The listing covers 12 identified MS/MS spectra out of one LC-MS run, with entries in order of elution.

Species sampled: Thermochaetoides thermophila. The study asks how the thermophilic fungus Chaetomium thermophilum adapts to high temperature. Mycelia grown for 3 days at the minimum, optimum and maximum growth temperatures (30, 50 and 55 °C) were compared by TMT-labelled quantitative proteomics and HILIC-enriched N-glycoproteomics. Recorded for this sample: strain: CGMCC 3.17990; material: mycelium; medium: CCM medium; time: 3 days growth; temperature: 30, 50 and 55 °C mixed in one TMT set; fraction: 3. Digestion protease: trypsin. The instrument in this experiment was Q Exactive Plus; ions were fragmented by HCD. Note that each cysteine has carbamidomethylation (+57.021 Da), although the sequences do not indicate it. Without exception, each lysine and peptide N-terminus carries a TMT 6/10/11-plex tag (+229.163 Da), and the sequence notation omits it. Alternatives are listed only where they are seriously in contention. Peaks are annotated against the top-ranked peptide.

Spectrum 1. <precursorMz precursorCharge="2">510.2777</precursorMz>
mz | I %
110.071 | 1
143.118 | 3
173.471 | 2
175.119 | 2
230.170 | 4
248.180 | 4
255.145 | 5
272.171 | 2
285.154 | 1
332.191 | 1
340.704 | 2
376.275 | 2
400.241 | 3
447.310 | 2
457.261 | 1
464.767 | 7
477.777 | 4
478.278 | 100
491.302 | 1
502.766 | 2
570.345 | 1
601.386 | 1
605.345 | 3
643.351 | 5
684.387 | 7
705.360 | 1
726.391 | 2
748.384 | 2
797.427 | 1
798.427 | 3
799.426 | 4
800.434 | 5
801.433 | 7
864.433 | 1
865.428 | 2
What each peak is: {"prec-CH4SO^2": 478.278, "b5-CH4SO": 684.387, "y2-NH3": 255.145, "y6": 643.351, "tag ion": 230.170, "b5": 748.384, "y1": 175.119, "y2": 272.171, "b3-CH4SO": 457.261, "b4-CH4SO": 570.345, "y5-NH3^2": 285.154}
Candidate sequences:
#1 M[Oxidation]GSINPR: probable
Calculated mass: 1018.5433 Da | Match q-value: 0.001 | Protein's organism: Chaetomium thermophilum

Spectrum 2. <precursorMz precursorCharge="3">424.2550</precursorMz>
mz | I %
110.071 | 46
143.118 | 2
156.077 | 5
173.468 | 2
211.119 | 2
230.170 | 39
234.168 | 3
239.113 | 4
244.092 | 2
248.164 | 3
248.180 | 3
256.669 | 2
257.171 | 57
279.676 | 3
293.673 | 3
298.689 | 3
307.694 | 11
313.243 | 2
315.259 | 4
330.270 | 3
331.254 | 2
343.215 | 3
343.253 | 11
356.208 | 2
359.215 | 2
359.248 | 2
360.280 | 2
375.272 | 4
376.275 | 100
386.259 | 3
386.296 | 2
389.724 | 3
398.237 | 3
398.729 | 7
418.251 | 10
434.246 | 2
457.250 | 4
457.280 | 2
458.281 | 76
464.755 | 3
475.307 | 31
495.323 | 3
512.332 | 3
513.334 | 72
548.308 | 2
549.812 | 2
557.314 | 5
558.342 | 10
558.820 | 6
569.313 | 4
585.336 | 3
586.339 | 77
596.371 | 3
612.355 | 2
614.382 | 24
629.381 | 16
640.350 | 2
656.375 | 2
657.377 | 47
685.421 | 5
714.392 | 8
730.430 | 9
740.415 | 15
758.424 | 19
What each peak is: {"y1": 376.275, "b3": 586.339, "b2": 458.281, "y2": 513.334, "y2^2": 257.171, "b4": 657.377, "imm. H": 110.071, "tag ion": 230.170, "y3": 614.382, "b5": 758.424, "a4": 629.381, "b5-H2O": 740.415, "y3^2": 307.694, "b1": 343.253, "a3": 558.342, "prec-H2O^3": 418.251, "a5": 730.430, "y5-NH3^2": 398.729, "y4": 685.421, "a1": 315.259, "TH internal": 239.113, "b3-NH3": 569.313, "y5-H2O^2": 398.237, "y3-H2O": 596.371, "y6^2": 464.755, "y4^2": 343.215, "y3-H2O^2": 298.689, "y2-H2O": 495.323, "TH-CO internal": 211.119, "b4-NH3": 640.350, "y1-NH3": 359.248, "DQ internal": 244.092}
Candidate sequences:
#1 LDQATHK: secure
Calculated mass: 1269.7447 Da | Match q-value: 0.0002 | Protein's organism: Chaetomium thermophilum

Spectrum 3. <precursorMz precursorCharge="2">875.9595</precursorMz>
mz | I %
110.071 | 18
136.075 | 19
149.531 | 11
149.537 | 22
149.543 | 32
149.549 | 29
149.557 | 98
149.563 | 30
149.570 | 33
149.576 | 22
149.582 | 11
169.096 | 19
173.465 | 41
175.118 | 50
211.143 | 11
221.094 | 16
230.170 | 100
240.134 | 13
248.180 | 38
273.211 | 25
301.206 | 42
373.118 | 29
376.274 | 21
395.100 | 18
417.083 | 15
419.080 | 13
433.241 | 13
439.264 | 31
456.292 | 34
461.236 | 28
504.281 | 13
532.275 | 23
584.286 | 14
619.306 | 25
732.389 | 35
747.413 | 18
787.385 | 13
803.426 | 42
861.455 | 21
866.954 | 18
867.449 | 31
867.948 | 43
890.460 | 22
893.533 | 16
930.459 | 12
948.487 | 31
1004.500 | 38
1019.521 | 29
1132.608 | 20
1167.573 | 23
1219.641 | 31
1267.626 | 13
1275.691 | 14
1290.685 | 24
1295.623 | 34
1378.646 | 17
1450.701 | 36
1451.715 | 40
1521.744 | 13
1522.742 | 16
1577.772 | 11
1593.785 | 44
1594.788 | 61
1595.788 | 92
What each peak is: {"tag ion": 230.170, "y1": 175.118, "prec-NH3^2 M+1": 867.948, "b1": 301.206, "b6": 803.426, "y13 M+1": 1451.715, "b8": 1004.500, "y13": 1450.701, "b5": 732.389, "b10": 1295.623, "y4": 456.292, "y11": 1219.641, "prec-NH3^2": 867.449, "y4-NH3": 439.264, "y8": 948.487, "y9": 1019.521, "b2": 461.236, "b4": 619.306, "a1": 273.211, "y12": 1290.685, "b9": 1167.573, "b3": 532.275, "b7": 890.460, "y7": 861.455, "y10": 1132.608, "imm. Y": 136.075, "prec-H2O^2": 866.954, "y6": 747.413, "a3": 504.281, "a2": 433.241, "a10": 1267.626, "PL internal": 211.143}
Candidate sequences:
#1 ACASLASNYQPLAR: secure
Calculated mass: 1749.9035 Da | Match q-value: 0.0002 | Protein's organism: Chaetomium thermophilum

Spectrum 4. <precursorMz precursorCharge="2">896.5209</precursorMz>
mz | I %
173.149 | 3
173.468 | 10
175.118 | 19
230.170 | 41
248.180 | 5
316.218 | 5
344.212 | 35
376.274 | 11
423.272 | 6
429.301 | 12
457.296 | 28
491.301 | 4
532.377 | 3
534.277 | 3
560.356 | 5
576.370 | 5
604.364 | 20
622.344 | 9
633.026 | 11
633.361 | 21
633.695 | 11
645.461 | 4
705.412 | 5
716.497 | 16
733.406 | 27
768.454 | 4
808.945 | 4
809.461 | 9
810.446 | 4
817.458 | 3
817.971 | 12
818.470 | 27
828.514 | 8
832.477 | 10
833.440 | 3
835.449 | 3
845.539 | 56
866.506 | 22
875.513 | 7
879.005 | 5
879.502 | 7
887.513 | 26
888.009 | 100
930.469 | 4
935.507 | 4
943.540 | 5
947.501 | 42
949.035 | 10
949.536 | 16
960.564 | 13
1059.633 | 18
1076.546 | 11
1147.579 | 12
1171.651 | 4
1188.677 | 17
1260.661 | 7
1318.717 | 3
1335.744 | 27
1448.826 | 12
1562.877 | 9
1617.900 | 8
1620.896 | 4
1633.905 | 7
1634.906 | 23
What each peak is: {"prec-NH3^2": 888.009, "y5": 845.539, "b6": 947.501, "tag ion": 230.170, "b1": 344.212, "b2": 457.296, "b4": 733.406, "y9": 1335.744, "prec-H2O^2": 887.513, "b3": 604.364, "y1": 175.118, "y7": 1059.633, "y8": 1188.677, "y4": 716.497, "y6": 960.564, "y10": 1448.826, "b8": 1147.579, "a2": 429.301, "b7": 1076.546, "b5": 832.477, "b10^2": 809.461, "y5-NH3": 828.514, "b9": 1260.661, "y5^2": 423.272, "a1": 316.218, "y6-NH3": 943.540, "a3": 576.370, "a4": 705.412, "b6-NH3": 930.469, "y8-NH3": 1171.651, "y3": 645.461, "y2": 532.377, "y9-NH3": 1318.717}
Candidate sequences:
#1 NLFEVDEAIKR: secure
Calculated mass: 1791.0296 Da | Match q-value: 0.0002 | Protein's organism: Chaetomium thermophilum

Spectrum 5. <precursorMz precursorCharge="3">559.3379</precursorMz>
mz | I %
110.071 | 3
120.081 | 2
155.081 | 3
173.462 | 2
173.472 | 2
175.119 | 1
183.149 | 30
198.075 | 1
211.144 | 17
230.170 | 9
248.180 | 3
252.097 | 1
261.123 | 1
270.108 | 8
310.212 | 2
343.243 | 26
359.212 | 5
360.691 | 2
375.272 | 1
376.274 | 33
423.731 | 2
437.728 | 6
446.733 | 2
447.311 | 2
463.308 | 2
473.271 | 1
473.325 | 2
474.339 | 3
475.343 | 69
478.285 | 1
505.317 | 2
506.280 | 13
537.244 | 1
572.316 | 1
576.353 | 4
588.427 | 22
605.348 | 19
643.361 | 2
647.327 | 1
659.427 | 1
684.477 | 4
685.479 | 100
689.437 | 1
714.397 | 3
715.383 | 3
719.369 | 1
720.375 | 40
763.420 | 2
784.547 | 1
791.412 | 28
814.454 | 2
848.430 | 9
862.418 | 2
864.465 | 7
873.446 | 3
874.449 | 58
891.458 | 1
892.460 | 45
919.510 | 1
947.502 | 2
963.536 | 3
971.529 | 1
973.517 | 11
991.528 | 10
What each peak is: {"y4": 685.479, "y2": 475.343, "b6-H2O": 874.449, "b6": 892.460, "b4": 720.375, "y1": 376.274, "PI-CO internal": 183.149, "b5": 791.412, "y4^2": 343.243, "y3": 588.427, "b3": 605.348, "PI internal": 211.144, "b2": 506.280, "b7-H2O": 973.517, "b7": 991.528, "tag ion": 230.170, "a6": 864.465, "b1": 359.212, "a7": 963.536, "VPI internal": 310.212, "a5": 763.420, "imm. F": 120.081, "a2": 478.285, "y5": 784.547}
Candidate sequences:
#1 EFVDATVPIVK: secure
Calculated mass: 1674.9962 Da | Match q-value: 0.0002 | Protein's organism: Chaetomium thermophilum

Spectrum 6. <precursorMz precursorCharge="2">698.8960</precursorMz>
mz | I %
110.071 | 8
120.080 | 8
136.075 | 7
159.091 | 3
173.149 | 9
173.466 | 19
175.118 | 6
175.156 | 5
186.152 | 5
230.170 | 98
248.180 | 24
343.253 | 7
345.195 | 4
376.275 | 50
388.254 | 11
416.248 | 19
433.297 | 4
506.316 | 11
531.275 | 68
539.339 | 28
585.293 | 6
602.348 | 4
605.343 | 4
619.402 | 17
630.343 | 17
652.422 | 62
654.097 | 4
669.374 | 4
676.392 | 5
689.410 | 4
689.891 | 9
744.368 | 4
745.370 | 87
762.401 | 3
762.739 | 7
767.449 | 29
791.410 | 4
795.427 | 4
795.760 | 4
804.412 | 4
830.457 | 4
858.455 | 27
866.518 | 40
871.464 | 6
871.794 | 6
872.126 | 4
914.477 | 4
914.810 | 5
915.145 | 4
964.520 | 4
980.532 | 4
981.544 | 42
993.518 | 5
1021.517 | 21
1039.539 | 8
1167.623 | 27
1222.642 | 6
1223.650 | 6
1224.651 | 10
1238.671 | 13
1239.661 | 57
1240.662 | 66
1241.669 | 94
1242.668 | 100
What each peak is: {"tag ion": 230.170, "b4": 745.370, "b2": 531.275, "y3": 652.422, "y1": 376.275, "y6": 981.544, "y5": 866.518, "y4": 767.449, "y2": 539.339, "b5": 858.455, "b6": 1021.517, "b1": 416.248, "b3": 630.343, "a1": 388.254, "prec-H2O^2": 689.891, "imm. Y": 136.075, "a6": 993.518, "a5": 830.457, "y6-NH3": 964.520, "a3": 602.348, "imm. W": 159.091}
Candidate sequences:
#1 WDVDLYK: secure
Calculated mass: 1395.7804 Da | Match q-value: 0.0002 | Protein's organism: Chaetomium thermophilum

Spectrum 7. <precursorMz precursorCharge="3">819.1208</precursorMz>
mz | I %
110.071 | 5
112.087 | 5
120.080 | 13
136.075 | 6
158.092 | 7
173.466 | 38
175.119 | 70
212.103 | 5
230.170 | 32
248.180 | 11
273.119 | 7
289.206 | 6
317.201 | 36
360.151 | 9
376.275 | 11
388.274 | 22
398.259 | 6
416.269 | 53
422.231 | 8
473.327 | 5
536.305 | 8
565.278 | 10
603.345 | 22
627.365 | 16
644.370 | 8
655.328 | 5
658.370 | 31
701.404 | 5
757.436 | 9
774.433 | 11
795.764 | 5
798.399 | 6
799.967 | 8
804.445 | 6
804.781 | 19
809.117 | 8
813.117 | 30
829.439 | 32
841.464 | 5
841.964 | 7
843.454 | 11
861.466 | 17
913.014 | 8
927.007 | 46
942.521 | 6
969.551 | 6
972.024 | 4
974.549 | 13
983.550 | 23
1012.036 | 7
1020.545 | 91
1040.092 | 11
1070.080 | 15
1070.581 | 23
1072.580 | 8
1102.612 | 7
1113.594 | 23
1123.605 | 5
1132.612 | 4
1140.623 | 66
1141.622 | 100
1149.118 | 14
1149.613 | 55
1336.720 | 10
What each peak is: {"b9-H2O": 1141.622, "y18^2": 1020.545, "y1": 175.119, "y10": 1140.623, "b2": 416.269, "b15^2": 927.007, "b1": 317.201, "tag ion": 230.170, "y7": 829.439, "b10^2": 658.370, "prec-H2O^3": 813.117, "b16^2": 983.550, "y19^2 M+1": 1070.581, "a2": 388.274, "y5": 603.345, "b6": 861.466, "b4": 627.365, "y19^2": 1070.080, "b7": 974.549, "imm. F": 120.080, "b17^2": 1040.092, "b5": 774.433, "b6-H2O": 843.454, "y12-NH3": 1336.720, "y3-NH3": 360.151, "y15^2 M+1": 841.964, "b8": 1102.612, "y18-NH3^2": 1012.036, "y2-NH3": 273.119, "y1-NH3": 158.092, "a1": 289.206, "y8": 942.521, "b2-H2O": 398.259, "y10-NH3": 1123.605, "PN internal": 212.103, "y15^2": 841.464, "imm. R-NH3": 112.087, "PELLSD internal": 655.328, "y17^2": 972.024, "b19-NH3^2": 1132.612}
Candidate sequences:
#1 SVPNFSLQGRPTLPELLSDR: secure
Calculated mass: 2454.3434 Da | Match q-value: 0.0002 | Protein's organism: Chaetomium thermophilum

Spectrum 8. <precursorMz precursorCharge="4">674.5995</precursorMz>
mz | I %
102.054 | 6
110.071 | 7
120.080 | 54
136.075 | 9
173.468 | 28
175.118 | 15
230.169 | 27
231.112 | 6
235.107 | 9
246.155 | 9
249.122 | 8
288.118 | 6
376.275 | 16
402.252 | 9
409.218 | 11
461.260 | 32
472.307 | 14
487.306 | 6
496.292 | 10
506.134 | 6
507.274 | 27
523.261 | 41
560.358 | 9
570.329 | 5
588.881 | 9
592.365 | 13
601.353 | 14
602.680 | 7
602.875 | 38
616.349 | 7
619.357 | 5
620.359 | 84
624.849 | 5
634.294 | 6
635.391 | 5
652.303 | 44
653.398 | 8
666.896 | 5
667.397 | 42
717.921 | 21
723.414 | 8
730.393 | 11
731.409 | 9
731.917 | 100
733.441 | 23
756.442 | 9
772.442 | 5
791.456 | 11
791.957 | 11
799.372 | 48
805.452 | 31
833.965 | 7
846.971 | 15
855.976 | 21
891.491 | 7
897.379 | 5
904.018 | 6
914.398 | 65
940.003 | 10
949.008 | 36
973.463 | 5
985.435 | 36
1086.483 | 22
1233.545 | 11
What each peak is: {"b9^2": 731.917, "b4": 620.359, "y7": 914.398, "imm. F": 120.080, "y6": 799.372, "y5": 652.303, "b8^2": 667.397, "y4": 523.261, "b7^2": 602.875, "b13^2": 949.008, "y8": 985.435, "b10^2": 805.452, "b3": 507.274, "tag ion": 230.169, "b5": 733.441, "y9": 1086.483, "b11^2": 855.976, "y1": 175.118, "b11-H2O^2": 846.971, "NKE internal": 601.353, "NK internal": 472.307, "a4": 592.365, "y10": 1233.545, "NKEE internal": 730.393, "y3": 409.218, "b13-H2O^2": 940.003, "YA internal": 235.107, "imm. Y": 136.075, "y2": 246.155, "FT internal": 249.122, "b12^2": 891.491, "KEE internal": 616.349, "KE internal": 487.306, "y5-H2O": 634.294, "FT-H2O internal": 231.112, "imm. E": 102.054, "TAD internal": 288.118, "y7-NH3": 897.379, "y14-NH3^2": 973.463}
Candidate sequences:
#1 YGGLLNKEEFTADFENYAR: secure
Calculated mass: 2694.3695 Da | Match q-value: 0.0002 | Protein's organism: Chaetomium thermophilum

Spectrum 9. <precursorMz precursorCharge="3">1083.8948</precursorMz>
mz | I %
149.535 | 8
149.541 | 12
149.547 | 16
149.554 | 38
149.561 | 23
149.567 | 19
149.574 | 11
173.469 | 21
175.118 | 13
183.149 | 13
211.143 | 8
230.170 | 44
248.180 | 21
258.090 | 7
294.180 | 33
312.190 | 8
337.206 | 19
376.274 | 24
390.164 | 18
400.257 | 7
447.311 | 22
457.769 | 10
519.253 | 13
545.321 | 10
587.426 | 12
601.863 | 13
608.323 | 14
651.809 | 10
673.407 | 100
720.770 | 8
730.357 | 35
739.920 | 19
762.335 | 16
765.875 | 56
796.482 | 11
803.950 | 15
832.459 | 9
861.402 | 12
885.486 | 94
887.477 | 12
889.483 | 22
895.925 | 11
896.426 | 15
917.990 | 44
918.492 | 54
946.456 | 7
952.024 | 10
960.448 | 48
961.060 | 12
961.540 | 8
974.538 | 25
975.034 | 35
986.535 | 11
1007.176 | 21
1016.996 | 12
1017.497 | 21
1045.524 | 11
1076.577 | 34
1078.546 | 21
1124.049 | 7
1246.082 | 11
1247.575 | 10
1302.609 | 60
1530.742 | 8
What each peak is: {"y12": 1302.609, "b12^2 M+1": 918.492, "tag ion": 230.170, "b12^2": 917.990, "b13^2 M+1": 975.034, "b13^2": 974.538, "b11^2": 889.483, "b8^2": 739.920, "y7": 762.335, "b9^2": 803.950, "y5": 519.253, "y1": 175.118, "b6^2": 601.863, "y8": 861.402, "y10": 1045.524, "b5^2": 545.321, "y12^2": 651.809, "b10^2": 832.459}
Candidate sequences:
#1 EIMKEIFEQGNGLPCALVNEGTGER: secure
Calculated mass: 3248.6575 Da | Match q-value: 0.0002 | Protein's organism: Chaetomium thermophilum

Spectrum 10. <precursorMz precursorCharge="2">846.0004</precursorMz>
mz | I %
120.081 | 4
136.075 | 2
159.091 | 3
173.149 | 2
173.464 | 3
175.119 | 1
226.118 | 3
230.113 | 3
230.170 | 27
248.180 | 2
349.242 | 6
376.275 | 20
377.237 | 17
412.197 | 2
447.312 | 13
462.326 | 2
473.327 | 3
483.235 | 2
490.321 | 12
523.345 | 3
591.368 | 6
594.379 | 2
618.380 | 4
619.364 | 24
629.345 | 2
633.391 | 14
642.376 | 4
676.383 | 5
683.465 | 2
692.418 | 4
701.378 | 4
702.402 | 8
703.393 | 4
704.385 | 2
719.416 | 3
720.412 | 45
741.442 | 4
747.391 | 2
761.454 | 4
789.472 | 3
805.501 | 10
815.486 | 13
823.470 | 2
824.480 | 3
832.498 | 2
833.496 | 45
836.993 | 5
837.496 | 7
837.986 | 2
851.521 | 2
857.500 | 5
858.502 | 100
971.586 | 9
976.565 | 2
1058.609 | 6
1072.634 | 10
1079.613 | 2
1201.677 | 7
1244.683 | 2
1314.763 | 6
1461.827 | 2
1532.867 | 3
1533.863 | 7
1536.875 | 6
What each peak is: {"y5": 858.502, "b5": 833.496, "b4": 720.412, "tag ion": 230.170, "b3": 619.364, "y1": 376.275, "b1": 377.237, "y3": 633.391, "y2": 447.312, "b5-H2O": 815.486, "b2": 490.321, "a5": 805.501, "y7": 1072.634, "y6": 971.586, "b4-H2O": 702.402, "prec-H2O^2 M+1": 837.496, "y8": 1201.677, "y9": 1314.763, "a1": 349.242, "a3": 591.368, "b7": 1058.609, "prec-H2O^2": 836.993, "y4": 761.454, "a4": 692.418, "imm. F": 120.081, "PQ internal": 226.118, "imm. W": 159.091, "b8": 1244.683, "a2": 462.326, "PQWA internal": 483.235, "PQW internal": 412.197}
Candidate sequences:
#1 FLETIPQWAK: secure
Calculated mass: 1689.9860 Da | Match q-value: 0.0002 | Protein's organism: Chaetomium thermophilum

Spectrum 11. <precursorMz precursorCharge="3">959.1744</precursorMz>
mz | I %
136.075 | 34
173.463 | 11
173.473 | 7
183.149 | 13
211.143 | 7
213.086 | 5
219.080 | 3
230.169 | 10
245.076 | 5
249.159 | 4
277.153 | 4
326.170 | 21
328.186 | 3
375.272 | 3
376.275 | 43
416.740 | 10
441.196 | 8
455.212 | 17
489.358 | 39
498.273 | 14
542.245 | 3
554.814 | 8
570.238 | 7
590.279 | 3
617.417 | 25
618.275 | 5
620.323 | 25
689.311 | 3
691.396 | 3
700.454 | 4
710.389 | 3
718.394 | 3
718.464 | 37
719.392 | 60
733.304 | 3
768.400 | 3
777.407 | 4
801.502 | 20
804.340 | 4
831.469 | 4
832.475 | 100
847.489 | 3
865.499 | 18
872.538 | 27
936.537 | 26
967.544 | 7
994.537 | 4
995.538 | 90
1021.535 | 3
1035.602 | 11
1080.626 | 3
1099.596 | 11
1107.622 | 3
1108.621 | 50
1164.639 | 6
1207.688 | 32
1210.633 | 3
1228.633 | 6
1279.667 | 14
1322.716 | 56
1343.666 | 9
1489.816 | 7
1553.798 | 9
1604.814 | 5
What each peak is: {"b5": 832.475, "b6": 995.538, "b4": 719.392, "b9": 1322.716, "b7": 1108.621, "y1": 376.275, "y2": 489.358, "y4": 718.464, "imm. Y": 136.075, "b8": 1207.688, "y6-CH4SO": 872.538, "y6": 936.537, "y3": 617.417, "b3": 620.323, "DPI internal": 326.170, "y5-CH4SO": 801.502, "y5": 865.499, "PIDE internal": 455.212, "y9-CH4SO": 1279.667, "PI-CO internal": 183.149, "y7-CH4SO": 1035.602, "y7": 1099.596, "tag ion": 230.169, "y9": 1343.666, "y11": 1553.798, "DPID internal": 441.196, "PI internal": 211.143, "a6": 967.544, "y8": 1228.633, "y8-CH4SO": 1164.639, "DE internal": 245.076, "DP internal": 213.086, "PIDEY internal": 618.275, "y4-H2O": 700.454, "LY internal": 277.153, "LY-CO internal": 249.159, "y11^2": 777.407, "LVD internal": 328.186, "y8-H2O": 1210.633, "AM[Oxidation] internal": 219.080, "a7": 1080.626, "PIDEYA internal": 689.311, "y5-H2O": 847.489, "a4": 691.396, "y11-H2O^2": 768.400}
Candidate sequences:
#1 NFEVLYLVDPIDEYAM[Oxidation]TQLK: secure
Calculated mass: 2874.5131 Da | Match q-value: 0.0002 | Protein's organism: Chaetomium thermophilum

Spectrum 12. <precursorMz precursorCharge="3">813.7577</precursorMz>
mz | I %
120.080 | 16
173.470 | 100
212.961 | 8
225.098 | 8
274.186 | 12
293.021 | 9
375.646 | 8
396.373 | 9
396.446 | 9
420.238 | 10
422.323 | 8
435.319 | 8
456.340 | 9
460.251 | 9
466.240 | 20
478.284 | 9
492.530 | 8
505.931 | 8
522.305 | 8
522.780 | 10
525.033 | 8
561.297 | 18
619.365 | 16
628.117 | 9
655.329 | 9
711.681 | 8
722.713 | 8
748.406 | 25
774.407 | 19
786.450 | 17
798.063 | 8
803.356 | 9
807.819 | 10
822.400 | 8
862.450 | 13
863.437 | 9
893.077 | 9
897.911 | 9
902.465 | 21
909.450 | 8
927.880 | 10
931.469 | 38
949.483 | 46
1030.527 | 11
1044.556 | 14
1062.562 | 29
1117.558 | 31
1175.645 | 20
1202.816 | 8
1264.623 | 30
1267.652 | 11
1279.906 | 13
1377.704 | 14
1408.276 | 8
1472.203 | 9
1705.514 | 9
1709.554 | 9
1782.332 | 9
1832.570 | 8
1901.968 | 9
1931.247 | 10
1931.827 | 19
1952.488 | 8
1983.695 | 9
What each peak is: {"b6": 949.483, "b6-H2O": 931.469, "y10": 1117.558, "y11": 1264.623, "b7": 1062.562, "b4": 748.406, "y8": 902.465, "b8": 1175.645, "y7": 774.407, "y5": 561.297, "imm. F": 120.080, "b3": 619.365, "y12": 1377.704, "b7-H2O": 1044.556, "b5": 862.450, "y2": 274.186, "y9": 1030.527, "y4": 460.251, "a2": 478.284}
Candidate sequences:
#1 EFLENSIIFSQQNVTGEVR: secure
Calculated mass: 2438.2644 Da | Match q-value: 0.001 | Protein's organism: Chaetomium thermophilum